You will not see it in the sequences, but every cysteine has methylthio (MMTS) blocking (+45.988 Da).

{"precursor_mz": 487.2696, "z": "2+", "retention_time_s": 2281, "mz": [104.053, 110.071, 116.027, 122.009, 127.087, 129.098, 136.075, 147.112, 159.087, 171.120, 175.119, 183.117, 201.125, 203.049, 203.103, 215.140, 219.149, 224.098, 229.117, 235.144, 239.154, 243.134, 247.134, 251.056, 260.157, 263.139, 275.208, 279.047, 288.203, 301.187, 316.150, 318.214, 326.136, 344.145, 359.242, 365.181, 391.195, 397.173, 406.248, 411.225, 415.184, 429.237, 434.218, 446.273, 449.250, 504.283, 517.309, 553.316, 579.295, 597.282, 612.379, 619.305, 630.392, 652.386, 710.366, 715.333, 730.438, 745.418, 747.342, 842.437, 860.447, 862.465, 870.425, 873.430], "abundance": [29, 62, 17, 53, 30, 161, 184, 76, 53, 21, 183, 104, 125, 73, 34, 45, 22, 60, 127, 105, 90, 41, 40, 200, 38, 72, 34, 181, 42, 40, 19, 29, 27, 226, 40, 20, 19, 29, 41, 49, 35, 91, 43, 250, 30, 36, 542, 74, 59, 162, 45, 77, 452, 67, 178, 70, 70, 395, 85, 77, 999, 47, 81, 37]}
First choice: LN(deam)DLASAIR
Confidence: secure, 99%
Chemical formula: C41H72N12O15 | Calculated mass: 972.5240 Da | Share of listed intensity explained: 55% | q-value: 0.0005 | Precursor neutral mass: 972.525 Da | Order not fixed by the main ion series: none
Labelled peaks:
m/z 860.447: y8
m/z 517.309: y5
m/z 630.392: y6
m/z 745.418: y7
m/z 446.273: y4
m/z 344.145: b3
m/z 175.119: y1
m/z 597.282: b6-H2O
m/z 229.117: b2
m/z 201.125: a2
m/z 842.437: y8-H2O
m/z 612.379: y6-H2O
m/z 288.203: y2
m/z 359.242: y3
m/z 415.184: int(N(deam)DLA)
m/z 326.136: b3-H2O
m/z 316.150: a3

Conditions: Taxon: Acipenser baerii. The proteins had been digested by trypsin. Instrument = Orbitrap Exploris 480.